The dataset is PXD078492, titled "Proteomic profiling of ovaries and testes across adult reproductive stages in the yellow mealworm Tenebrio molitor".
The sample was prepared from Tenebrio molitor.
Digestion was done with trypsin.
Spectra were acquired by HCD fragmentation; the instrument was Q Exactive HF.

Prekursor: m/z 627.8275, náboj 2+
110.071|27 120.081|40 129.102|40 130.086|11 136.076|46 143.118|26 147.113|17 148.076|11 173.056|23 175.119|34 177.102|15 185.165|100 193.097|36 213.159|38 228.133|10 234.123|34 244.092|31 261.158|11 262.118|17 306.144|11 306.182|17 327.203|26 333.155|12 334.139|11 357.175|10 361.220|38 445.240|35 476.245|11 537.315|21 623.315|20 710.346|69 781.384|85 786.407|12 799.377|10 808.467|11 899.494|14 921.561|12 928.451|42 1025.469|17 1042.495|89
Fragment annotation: y1 +R 175.119, y3 +SV 361.220, y4 +D 476.245, y5 +F 623.315, y6 +S 710.346, y7 +A 781.384, y8 +F 928.451, y9 +N 1042.495, b2 +LV 213.159, b3 +N 327.203, y9-NH3 1025.469, a2 185.165, internal NF-CO 234.123, internal NF 262.118, internal FAS 306.144, internal NFA 333.155, Imm-F 120.081
ID: LVNFASFDSVR
Match probability: 0.99
Formula: C57H87N15O17 | Calculated monoisotopic mass: 1253.6404 Da | Matched intensity: 60% | Cleavages seen: 8 of 10 | Protein: Uncharacterized protein (GEV33_008517, A0A8J6HH50) | Order not fixed by the main ion series: L1-V2, S9-V10